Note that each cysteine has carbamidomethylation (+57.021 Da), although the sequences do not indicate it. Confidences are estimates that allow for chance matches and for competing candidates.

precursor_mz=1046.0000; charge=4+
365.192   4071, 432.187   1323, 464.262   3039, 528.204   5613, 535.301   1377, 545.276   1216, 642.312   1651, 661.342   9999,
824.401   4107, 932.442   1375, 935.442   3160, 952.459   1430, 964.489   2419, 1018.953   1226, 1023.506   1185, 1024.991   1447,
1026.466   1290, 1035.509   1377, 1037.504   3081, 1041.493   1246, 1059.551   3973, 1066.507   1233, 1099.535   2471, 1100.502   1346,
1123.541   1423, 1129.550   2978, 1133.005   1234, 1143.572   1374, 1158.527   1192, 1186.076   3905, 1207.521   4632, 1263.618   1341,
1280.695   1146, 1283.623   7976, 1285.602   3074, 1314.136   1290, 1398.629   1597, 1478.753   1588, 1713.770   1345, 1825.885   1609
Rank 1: GAHVVAGTAGYCFGNLHIPGYNLPWEDPSFQYPGNFAR selected as M+1
P(correct): 70%
Also possible: GAHVVAGTAGYCFGNLHIPGYN[Deamidated]LPWEDPSFQYPGNFAR, probability 15%
Source protein: Phosphoribosylformylglycinamidine synthase (PFAS, O15067); Residues: 340-377; Protein's organism: Homo sapiens
Peak assignments, assuming the first: 661.342 y6, 1283.623 y11, 824.401 y7, 365.192 b4, 935.442 y8-17, 464.262 b5, 1099.535 y9, 642.312 y11^2+, 1825.885 b18, 1398.629 y12, 952.459 y8, 535.301 b6, 1713.770 y14, 432.187 PGYN internal, 1041.493 precursor-17^4+, 545.276 PGYNL internal

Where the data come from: The sample analysed here came from Homo sapiens. Recorded for this sample: material: saphenous vein tissue; clinical group: varicose vein; extract: 0.5 M NaCl extract. The peptides come from proteins digested with trypsin. Fragmented using HCD.